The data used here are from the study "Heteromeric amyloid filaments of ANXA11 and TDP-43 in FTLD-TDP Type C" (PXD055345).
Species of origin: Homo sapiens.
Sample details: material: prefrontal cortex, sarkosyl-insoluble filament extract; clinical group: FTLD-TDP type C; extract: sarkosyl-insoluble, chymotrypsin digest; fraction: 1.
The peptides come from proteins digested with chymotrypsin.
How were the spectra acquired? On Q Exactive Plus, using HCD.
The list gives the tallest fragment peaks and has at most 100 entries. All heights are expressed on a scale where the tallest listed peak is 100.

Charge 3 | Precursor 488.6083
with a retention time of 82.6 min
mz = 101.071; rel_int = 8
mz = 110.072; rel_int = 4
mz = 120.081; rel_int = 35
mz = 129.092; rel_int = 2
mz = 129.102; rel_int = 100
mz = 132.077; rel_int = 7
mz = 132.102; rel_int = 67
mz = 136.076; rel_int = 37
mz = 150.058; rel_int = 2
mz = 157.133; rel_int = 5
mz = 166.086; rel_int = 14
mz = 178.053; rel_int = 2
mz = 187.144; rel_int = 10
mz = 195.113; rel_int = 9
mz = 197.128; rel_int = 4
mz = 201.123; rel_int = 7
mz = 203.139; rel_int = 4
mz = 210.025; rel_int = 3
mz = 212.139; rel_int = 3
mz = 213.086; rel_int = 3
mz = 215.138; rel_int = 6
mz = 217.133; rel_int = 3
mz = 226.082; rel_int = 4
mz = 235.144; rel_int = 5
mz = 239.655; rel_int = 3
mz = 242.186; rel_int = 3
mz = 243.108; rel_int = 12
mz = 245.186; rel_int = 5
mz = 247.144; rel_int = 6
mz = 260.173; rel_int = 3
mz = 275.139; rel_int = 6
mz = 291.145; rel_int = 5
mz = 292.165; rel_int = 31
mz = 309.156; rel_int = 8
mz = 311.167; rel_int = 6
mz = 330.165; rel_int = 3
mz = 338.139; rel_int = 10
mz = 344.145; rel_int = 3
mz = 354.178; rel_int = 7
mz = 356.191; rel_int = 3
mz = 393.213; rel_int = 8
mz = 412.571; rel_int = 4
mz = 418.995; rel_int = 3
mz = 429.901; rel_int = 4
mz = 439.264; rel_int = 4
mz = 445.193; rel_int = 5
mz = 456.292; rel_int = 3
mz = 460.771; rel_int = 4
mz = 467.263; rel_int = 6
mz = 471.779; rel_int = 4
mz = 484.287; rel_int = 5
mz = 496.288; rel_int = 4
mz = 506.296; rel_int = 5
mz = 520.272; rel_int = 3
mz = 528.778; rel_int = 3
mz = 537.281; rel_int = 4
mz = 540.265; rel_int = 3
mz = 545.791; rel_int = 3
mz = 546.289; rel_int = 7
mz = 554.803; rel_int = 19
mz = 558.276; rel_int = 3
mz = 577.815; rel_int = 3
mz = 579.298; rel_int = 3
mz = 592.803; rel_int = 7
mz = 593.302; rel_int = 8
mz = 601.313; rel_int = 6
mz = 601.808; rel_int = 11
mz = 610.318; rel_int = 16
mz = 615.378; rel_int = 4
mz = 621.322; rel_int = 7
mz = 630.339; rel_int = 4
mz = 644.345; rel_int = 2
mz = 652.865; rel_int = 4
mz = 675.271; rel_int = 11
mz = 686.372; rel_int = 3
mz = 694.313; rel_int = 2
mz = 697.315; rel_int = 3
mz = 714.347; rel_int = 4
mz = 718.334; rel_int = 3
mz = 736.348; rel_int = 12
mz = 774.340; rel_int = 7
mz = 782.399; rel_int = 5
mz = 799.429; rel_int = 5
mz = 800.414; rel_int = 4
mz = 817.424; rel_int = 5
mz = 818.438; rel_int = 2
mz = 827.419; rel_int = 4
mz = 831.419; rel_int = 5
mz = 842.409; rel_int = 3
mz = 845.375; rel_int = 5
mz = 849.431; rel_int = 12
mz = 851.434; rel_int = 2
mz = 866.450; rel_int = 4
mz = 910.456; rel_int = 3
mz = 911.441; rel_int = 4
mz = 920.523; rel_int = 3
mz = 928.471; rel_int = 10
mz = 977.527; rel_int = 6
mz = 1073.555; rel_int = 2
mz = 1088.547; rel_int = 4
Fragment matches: y1 +L 132.102 | y2 +I 245.186 | y5 +KNQ 615.378 | b2 +YK 292.165 | b3 +T 393.213 | b4 +I 506.296 | b5 +D 621.322 | b5^2 311.167 | b6 +D 736.348 | b7 +L 849.431 | b8 +K 977.527 | b9^2 +N 546.289 | b10^2 +Q 610.318 | b2-NH3 275.139 | b6-H2O 718.334 | b7-H2O 831.419 | b9-H2O 1073.555 | b9-H2O^2 537.281 | b10-H2O^2 601.313 | b10-NH3^2 601.808 | int TID 330.165 | int IDD 344.145 | int NQI 356.191 | int TIDD 445.193 | int LKNQ 484.287 | imm Q 101.071 | imm Y 136.076
Best match: YKTIDDLKNQIL
Estimated confidence: 0.98
Molecular formula: C66H110N16O21; Precursor mass error: -0.1 ppm; Intensity explained: 37%